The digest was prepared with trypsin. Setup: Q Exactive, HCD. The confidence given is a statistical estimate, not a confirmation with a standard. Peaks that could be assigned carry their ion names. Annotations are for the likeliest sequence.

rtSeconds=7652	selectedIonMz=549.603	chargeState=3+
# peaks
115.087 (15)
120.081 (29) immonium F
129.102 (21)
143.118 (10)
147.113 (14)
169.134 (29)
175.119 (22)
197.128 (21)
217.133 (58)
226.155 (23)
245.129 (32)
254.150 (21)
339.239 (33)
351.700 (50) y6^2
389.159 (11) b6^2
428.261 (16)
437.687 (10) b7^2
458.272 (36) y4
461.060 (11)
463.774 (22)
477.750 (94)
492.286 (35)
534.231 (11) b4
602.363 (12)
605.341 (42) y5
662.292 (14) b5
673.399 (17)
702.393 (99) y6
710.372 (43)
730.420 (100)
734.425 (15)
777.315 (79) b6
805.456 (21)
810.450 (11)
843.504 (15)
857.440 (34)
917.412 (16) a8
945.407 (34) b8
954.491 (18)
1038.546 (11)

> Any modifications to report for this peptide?
No, none.

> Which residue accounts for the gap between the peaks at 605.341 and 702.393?
The gap comes to 97.052. The residue that fits is proline (P), residue mass 97.053.

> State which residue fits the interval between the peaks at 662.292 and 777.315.
The residue matching the gap of 115.023 is aspartate (D), residue mass 115.027.

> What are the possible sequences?
1. DRFDQDPAPFVSRP 0.99